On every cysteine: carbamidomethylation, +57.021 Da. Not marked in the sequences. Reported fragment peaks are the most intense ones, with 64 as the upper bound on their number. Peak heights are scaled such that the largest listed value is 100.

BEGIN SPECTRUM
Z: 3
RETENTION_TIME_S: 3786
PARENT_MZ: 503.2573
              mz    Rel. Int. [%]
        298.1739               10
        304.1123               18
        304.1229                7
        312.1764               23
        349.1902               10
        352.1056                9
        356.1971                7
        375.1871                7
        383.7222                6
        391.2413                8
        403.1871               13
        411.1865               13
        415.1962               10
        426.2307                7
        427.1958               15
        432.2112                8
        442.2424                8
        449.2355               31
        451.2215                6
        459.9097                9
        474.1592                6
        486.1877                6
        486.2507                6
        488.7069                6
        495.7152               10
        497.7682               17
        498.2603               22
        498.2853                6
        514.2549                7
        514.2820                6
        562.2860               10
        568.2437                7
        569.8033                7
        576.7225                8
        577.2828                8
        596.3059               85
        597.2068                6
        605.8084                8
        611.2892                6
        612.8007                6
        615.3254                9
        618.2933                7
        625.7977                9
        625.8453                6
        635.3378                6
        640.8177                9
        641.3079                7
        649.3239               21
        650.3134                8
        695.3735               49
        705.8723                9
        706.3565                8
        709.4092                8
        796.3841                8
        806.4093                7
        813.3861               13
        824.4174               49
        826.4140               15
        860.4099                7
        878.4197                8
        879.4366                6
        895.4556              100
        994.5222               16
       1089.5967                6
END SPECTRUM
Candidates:
1) PLSSEVAEVFHHR	firm, 99%
Mods: none
Chemical formula: C67H102N20O20
Error: -5.2 ppm
Share of listed intensity explained: 57%
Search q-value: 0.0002
Peak assignments:
y2: 312.1764
y3: 449.2355
y4: 596.3059
y5: 695.3735
y6: 824.4174
y7: 895.4556
y8: 994.5222
y8++: 497.7682
y9++: 562.2860
y10++: 605.8084
y11++: 649.3239
y12++: 705.8723
b3: 298.1739
b5: 514.2549
b8: 813.3861
y3-NH3: 432.2112
y6-H2O: 806.4093
y7-NH3: 878.4197
internal SSE: 304.1123

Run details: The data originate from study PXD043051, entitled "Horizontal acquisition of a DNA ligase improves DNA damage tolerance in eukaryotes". Sample species: Adineta vaga. Experimental condition: material: whole animal soluble protein extract. Digest: trypsin. Mass spectrometer used: timsTOF Pro.